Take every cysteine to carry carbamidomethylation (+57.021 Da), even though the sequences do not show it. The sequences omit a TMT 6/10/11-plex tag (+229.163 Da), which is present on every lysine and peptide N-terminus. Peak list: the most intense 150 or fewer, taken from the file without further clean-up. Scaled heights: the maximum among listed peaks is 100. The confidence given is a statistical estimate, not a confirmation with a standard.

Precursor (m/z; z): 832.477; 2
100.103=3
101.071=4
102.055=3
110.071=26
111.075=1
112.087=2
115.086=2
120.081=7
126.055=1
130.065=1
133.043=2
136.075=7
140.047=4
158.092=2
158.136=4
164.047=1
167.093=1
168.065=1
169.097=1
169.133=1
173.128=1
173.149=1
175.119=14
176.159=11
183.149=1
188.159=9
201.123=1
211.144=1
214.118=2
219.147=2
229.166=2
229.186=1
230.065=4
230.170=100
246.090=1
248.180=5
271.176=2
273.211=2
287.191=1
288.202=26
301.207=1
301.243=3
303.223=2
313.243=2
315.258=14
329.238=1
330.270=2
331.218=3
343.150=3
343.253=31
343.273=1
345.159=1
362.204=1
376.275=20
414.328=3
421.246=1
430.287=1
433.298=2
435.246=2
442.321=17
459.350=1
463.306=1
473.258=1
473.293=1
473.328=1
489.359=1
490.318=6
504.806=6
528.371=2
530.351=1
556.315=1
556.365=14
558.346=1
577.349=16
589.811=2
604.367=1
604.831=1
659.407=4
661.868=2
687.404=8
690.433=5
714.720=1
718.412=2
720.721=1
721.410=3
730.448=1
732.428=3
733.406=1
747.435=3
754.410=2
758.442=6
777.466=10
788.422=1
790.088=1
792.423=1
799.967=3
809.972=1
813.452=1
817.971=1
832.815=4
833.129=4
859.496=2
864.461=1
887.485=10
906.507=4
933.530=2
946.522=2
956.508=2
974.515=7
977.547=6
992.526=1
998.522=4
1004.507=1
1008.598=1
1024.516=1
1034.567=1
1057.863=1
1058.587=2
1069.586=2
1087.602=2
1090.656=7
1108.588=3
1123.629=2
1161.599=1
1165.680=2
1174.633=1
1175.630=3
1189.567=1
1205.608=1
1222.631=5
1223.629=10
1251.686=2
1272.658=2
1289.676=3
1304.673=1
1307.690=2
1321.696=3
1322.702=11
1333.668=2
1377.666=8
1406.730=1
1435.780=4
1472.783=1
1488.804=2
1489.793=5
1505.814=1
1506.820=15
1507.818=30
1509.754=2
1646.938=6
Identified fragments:
102.055,E immonium
230.170,tag ion
315.258,a1
343.253,b1
345.159,int(VNM)
376.275,y1
414.328,a2
442.321,b2
473.293,y2-NH3
490.318,y2
528.371,a3
556.365,b3
577.349,y3
659.407,a4
687.404,b4
690.433,y4
730.448,a5
758.442,b5
777.466,y5
887.485,b6
906.507,y6
946.522,a7
956.508,b7-H2O
974.515,b7
977.547,y7
1069.586,b8-H2O
1087.602,b8
1108.588,y8
1174.633,b9
1205.608,y9-NH3
1222.631,y9
1304.673,y10-NH3
1321.696,y10
Assignment: LVNMAESISNK (high, 99%)
Modifications: only the fixed ones
Formula: C66[13C]8H128N16[15N]2O22S
Matched intensity: 45%
Cleavages seen: 10 of 10
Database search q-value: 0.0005
Source protein: Conserved oligomeric Golgi complex subunit 3 (NEMVEDRAFT_v1g243055, A7S5S8)
Observed mass: 1662.939 Da
Residues whose order the peaks leave open: none

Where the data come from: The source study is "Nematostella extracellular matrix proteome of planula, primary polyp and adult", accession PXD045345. Species of origin: Nematostella vectensis. Recorded for this sample: material: decellularized mesoglea (extracellular matrix). Peptides were produced with trypsin as the protease. The mass spectrometer was Q Exactive.